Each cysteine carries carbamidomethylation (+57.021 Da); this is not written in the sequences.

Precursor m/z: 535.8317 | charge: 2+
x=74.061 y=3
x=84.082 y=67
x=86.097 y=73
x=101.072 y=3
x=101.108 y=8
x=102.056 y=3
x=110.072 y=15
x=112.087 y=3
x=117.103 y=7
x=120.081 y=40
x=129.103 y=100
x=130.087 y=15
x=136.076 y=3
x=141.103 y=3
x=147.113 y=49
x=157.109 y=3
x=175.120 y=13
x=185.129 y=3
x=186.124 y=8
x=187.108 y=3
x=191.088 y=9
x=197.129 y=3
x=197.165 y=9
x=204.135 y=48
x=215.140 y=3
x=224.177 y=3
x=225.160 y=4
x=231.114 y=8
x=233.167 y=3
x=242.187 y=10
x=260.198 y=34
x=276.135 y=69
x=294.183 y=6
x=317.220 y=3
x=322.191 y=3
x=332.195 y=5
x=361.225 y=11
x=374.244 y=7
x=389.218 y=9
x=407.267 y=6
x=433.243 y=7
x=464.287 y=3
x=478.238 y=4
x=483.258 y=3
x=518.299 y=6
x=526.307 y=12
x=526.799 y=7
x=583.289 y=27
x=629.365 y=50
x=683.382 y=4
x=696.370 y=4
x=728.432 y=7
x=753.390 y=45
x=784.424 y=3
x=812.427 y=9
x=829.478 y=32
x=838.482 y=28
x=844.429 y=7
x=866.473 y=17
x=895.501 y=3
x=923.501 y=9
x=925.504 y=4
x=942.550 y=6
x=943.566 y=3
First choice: KITVPVTGGAK - 95%; or KITVPVTGAGK - 5%
The peaks leave doubt about the order of one residue pair.
Chemical formula: C48H87N13O14
Calculated mass: 1069.6495 Da
Precursor mass error: -0.7 ppm
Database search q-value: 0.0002
Protein: Daunorubicin/doxorubicin resistance ATP-binding protein DrrA (drrA5, A0ABY3YZU4)
Protein's organism: Streptomyces rimosus
Precursor neutral mass: 1069.649 Da
Annotation, assuming the first:
x=74.061 y=3 <imm T>
x=84.082 y=67 <imm K-NH3>
x=86.097 y=73 <imm L/I>
x=101.072 y=3 <?>
x=101.108 y=8 <a1>
x=102.056 y=3 <?>
x=110.072 y=15 <?>
x=112.087 y=3 <?>
x=117.103 y=7 <?>
x=120.081 y=40 <?>
x=129.103 y=100 <y1-H2O>
x=130.087 y=15 <y1-NH3>
x=136.076 y=3 <?>
x=141.103 y=3 <?>
x=147.113 y=49 <y1>
x=157.109 y=3 <?>
x=175.120 y=13 <?>
x=185.129 y=3 <?>
x=186.124 y=8 <?>
x=187.108 y=3 <?>
x=191.088 y=9 <?>
x=197.129 y=3 <?>
x=197.165 y=9 <?>
x=204.135 y=48 <?>
x=215.140 y=3 <?>
x=224.177 y=3 <b2-H2O>
x=225.160 y=4 <b2-NH3>
x=231.114 y=8 <?>
x=233.167 y=3 <?>
x=242.187 y=10 <b2>
x=260.198 y=34 <?>
x=276.135 y=69 <?>
x=294.183 y=6 <?>
x=317.220 y=3 <?>
x=322.191 y=3 <?>
x=332.195 y=5 <y4>
x=361.225 y=11 <?>
x=374.244 y=7 <?>
x=389.218 y=9 <?>
x=407.267 y=6 <?>
x=433.243 y=7 <y5>
x=464.287 y=3 <?>
x=478.238 y=4 <?>
x=483.258 y=3 <int(PVTGGA)>
x=518.299 y=6 <?>
x=526.307 y=12 <?>
x=526.799 y=7 <?>
x=583.289 y=27 <?>
x=629.365 y=50 <y7>
x=683.382 y=4 <?>
x=696.370 y=4 <?>
x=728.432 y=7 <y8>
x=753.390 y=45 <?>
x=784.424 y=3 <?>
x=812.427 y=9 <?>
x=829.478 y=32 <y9>
x=838.482 y=28 <?>
x=844.429 y=7 <?>
x=866.473 y=17 <?>
x=895.501 y=3 <?>
x=923.501 y=9 <?>
x=925.504 y=4 <?>
x=942.550 y=6 <?>
x=943.566 y=3 <?>

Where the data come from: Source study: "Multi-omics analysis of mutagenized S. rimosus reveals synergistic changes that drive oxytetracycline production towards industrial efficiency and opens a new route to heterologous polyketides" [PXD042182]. The biological material was derived from Streptomyces rimosus subsp. rimosus. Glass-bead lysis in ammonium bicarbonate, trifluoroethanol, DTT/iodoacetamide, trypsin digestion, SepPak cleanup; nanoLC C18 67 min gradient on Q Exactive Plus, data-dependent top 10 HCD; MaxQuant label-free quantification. The sample: material: cells. The protease here was trypsin. Fragment m/z values are singly charged equivalents where a charge could be assigned, and as recorded otherwise.